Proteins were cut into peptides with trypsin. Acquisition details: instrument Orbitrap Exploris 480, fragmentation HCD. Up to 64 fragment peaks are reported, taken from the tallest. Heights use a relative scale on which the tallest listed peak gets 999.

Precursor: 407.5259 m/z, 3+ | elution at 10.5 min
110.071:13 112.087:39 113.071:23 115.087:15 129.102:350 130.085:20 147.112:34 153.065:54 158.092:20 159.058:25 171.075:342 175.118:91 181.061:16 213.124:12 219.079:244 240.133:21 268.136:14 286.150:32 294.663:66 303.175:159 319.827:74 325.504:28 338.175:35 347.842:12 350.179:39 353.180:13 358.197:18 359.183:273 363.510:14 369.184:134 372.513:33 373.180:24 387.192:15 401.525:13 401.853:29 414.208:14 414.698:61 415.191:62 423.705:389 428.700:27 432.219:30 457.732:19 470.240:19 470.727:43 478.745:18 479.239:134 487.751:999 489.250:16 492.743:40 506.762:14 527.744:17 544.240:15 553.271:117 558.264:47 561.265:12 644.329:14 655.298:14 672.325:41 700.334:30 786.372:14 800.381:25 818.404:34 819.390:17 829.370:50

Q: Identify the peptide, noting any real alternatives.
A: DMKEEREQR [99%]

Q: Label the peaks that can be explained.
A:
- imm(R-NH3), 112.087
- y1-NH3, 158.092
- y1, 175.118
- a2, 219.079
- y2-NH3, 286.150
- y4²⁺, 294.663
- y2, 303.175
- y7³⁺, 325.504
- y5-H2O²⁺, 350.179
- y5²⁺, 359.183
- y8³⁺, 369.184
- precursor-H2O³⁺, 401.525
- precursor-NH3³⁺, 401.853
- y3-H2O, 414.208
- y6-H2O²⁺, 414.698
- y3-NH3, 415.191
- y6²⁺, 423.705
- y3, 432.219
- y7-H2O²⁺, 478.745
- y7-NH3²⁺, 479.239
- y7²⁺, 487.751
- y8²⁺, 553.271
- y5-NH3, 700.334
- y6-NH3, 829.370